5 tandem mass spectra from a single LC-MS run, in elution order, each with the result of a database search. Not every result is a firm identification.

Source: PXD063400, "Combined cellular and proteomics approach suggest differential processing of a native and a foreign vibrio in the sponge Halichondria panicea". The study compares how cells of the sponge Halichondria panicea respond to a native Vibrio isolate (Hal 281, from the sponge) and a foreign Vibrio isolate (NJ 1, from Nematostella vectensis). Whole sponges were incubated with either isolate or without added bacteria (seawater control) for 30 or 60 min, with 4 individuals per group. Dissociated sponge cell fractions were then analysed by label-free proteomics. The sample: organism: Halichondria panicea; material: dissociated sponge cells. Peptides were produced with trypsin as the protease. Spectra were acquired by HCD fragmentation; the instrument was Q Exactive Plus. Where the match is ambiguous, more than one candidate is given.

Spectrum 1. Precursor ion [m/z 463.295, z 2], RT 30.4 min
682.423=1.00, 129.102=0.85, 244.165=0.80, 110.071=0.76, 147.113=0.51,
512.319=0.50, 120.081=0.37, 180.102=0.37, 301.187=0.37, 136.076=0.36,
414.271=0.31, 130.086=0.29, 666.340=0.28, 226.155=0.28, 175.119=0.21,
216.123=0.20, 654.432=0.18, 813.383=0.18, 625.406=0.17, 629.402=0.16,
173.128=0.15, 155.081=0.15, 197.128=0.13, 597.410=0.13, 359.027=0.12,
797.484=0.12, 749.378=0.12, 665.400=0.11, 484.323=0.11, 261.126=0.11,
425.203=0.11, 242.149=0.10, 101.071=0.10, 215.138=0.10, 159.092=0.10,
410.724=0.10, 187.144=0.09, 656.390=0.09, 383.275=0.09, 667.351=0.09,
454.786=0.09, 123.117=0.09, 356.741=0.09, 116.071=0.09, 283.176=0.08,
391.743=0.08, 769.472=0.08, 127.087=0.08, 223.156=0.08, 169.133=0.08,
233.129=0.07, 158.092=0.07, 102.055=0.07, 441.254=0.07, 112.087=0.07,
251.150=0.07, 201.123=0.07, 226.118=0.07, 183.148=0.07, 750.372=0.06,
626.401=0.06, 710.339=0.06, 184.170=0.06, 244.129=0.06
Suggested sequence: RLLELGPK
Certainty: very high, 99%
Modifications: none | Formula: C42H76N12O11 | Calculated mass: 924.5757 Da | Bond coverage: 6 of 7 | Neutral mass: 924.575 Da | Stretches of unproven order: R1-L2
Fragment annotation: imm(E) = 102.055, imm(R-NH3) = 112.087, y1-H2O = 129.102, y1-NH3 = 130.086, y1 = 147.113, y2-H2O = 226.155, y2 = 244.165, y3-H2O = 283.176, y3 = 301.187, b3 = 383.275, y4 = 414.271, parent-NH3(2+) = 454.786, a4 = 484.323, b4 = 512.319, a5 = 597.410, b5 = 625.406, a6 = 654.432, y6 = 656.390, b6-NH3 = 665.400, b6 = 682.423

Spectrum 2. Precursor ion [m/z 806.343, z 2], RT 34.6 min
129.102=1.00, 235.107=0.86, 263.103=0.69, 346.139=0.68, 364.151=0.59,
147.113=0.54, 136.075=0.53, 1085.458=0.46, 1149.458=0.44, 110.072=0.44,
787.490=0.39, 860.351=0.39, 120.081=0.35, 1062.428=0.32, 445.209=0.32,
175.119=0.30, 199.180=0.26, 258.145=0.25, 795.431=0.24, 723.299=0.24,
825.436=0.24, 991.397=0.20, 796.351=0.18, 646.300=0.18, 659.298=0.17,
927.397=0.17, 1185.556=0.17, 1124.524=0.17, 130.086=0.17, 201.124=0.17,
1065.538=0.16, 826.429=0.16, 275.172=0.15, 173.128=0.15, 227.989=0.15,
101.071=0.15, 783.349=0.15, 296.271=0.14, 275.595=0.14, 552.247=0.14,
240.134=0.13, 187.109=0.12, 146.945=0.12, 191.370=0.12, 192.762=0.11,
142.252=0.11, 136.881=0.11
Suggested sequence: unknown
Neutral mass: 1610.671 Da

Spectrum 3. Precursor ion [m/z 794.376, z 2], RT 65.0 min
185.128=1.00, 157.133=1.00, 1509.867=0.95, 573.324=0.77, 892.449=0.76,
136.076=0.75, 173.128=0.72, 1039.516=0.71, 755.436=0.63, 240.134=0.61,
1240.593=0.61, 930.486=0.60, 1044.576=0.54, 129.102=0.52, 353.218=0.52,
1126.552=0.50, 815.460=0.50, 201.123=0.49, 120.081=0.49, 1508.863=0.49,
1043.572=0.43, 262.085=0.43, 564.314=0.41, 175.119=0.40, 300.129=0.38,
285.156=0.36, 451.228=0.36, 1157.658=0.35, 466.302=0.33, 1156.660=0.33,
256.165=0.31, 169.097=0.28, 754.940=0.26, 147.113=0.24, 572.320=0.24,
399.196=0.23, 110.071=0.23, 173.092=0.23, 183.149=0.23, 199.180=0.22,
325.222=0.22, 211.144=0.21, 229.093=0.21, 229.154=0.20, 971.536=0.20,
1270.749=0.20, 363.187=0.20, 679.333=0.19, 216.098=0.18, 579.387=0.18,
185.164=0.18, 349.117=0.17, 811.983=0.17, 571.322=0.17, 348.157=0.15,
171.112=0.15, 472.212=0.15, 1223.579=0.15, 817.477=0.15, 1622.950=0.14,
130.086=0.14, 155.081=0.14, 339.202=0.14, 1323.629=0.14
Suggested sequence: no confident match
Neutral mass: 1586.737 Da

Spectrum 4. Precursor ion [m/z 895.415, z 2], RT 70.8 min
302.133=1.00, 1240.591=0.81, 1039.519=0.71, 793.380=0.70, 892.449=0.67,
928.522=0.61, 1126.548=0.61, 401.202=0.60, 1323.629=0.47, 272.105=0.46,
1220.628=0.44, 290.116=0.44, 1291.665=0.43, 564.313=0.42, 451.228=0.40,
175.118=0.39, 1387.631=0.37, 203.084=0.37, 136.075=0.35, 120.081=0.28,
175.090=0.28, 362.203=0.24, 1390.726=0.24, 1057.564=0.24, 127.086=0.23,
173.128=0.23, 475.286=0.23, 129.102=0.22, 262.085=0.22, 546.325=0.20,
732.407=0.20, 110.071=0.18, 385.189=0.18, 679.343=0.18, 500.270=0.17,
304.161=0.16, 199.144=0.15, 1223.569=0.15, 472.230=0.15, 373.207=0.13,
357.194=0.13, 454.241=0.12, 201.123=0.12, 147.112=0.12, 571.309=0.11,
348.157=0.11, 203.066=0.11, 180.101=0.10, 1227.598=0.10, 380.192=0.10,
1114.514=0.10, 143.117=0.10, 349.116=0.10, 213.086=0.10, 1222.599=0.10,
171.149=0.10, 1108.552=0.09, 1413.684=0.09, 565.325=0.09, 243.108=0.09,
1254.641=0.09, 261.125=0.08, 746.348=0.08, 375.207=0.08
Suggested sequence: unassigned
Neutral mass: 1788.815 Da

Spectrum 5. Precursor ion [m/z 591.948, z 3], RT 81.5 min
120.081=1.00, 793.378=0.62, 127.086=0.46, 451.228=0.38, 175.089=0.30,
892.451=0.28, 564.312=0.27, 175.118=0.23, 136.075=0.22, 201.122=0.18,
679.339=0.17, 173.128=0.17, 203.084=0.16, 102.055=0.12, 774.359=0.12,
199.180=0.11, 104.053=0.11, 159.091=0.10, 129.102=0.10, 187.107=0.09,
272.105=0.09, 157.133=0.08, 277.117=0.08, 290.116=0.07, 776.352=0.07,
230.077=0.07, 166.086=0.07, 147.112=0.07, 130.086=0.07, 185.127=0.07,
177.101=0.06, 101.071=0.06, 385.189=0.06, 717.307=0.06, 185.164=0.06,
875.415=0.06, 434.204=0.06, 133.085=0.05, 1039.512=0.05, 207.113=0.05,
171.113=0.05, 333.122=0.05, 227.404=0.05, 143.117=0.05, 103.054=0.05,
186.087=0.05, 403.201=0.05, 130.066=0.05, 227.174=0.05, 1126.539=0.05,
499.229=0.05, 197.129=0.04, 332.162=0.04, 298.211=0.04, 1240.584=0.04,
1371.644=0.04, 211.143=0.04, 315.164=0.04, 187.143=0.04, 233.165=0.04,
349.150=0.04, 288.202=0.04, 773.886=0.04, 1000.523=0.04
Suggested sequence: not identified
Neutral mass: 1772.822 Da